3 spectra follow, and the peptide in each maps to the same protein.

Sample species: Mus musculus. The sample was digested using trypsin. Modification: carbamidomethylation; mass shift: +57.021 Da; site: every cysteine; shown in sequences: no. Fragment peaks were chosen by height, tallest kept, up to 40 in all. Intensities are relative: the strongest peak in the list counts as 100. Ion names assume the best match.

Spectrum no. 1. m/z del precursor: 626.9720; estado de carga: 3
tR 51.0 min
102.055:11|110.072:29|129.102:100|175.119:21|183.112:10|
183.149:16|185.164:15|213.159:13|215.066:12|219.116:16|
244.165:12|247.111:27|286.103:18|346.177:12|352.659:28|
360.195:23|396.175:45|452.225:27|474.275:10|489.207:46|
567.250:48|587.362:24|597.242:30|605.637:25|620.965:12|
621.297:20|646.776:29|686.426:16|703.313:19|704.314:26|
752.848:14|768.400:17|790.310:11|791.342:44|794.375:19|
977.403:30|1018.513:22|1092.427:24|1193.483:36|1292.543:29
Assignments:
| m/z | ion |
|---|---|
| 102.055 | imm(E) |
| 110.072 | imm(H) |
| 175.119 | y1 |
| 185.164 | int(VI-CO) |
| 213.159 | int(VI) |
| 219.116 | int(VM(ox)-CO) |
| 247.111 | int(VM(ox)) |
| 346.177 | int(VM(ox)V) |
| 352.659 | y5 2+ |
| 360.195 | int(M(ox)VI) |
| 396.175 | y6 2+ |
| 452.225 | y3 |
| 474.275 | b4 |
| 489.207 | y8 2+ |
| 567.250 | y4 |
| 587.362 | b5 |
| 597.242 | y10 2+ |
| 605.637 | prec-CH4SO 3+ |
| 620.965 | prec-H2O 3+ |
| 621.297 | prec-NH3 3+ |
| 646.776 | y11 2+ |
| 686.426 | b6 |
| 703.313 | y12 2+ |
| 704.314 | y5 |
| 752.848 | y13 2+ |
| 791.342 | y6 |
| 977.403 | y8 |
| 1092.427 | y9 |
| 1193.483 | y10 |
| 1292.543 | y11 |
Candidate peptides:
1) KVM(ox)VIVTDGESHDNYR (99%)

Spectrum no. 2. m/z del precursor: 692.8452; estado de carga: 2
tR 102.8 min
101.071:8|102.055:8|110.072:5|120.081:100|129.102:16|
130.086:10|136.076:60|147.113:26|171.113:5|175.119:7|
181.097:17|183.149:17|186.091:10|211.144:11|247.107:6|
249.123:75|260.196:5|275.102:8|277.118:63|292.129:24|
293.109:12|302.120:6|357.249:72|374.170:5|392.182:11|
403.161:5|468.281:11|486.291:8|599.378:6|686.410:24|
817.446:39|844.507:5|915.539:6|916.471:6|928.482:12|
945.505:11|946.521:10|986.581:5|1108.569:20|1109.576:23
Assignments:
| m/z | ion |
|---|---|
| 101.071 | imm(Q) |
| 102.055 | imm(E) |
| 120.081 | imm(F) |
| 129.102 | y1-H2O |
| 130.086 | y1-NH3 |
| 136.076 | imm(Y) |
| 147.113 | y1 |
| 183.149 | int(PI-CO) |
| 211.144 | int(PI) |
| 249.123 | a2 |
| 260.196 | y2 |
| 277.118 | b2 |
| 292.129 | int(YQ) |
| 357.249 | y3 |
| 468.281 | y4-H2O |
| 486.291 | y4 |
| 599.378 | y5 |
| 686.410 | y6 |
| 817.446 | y7 |
| 928.482 | y8-NH3 |
| 945.505 | y8 |
| 1108.569 | y9 |
| 1109.576 | y9 isotope |
Candidate peptides:
1) FEYQMSLEPIK (99%)

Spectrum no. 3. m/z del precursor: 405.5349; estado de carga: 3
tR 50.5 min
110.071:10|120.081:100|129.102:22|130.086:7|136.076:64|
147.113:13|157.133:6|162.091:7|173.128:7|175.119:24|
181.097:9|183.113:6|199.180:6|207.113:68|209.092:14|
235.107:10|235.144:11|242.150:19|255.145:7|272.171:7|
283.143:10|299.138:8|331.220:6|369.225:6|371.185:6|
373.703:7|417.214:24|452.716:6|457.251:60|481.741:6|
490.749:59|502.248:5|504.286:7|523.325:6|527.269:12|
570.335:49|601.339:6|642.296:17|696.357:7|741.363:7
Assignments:
| m/z | ion |
|---|---|
| 120.081 | imm(F) |
| 175.119 | y1 |
| 207.113 | a2 |
| 235.107 | b2 |
| 331.220 | y2 |
| 373.703 | y6 2+ |
| 417.214 | y7 2+ |
| 481.741 | y8-H2O 2+ |
| 490.749 | y8 2+ |
Candidate peptides:
1) SFFSGTQERR (99%)

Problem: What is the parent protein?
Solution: Integrin alpha-1 (Itga1, Q3V3R4).

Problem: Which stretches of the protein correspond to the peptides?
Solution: KVMVIVTDGESHDNYR (274-289), FEYQMSLEPIK (535-545), SFFSGTQERR (734-743).

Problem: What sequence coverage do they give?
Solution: Covered residues: 37/1179 (3%).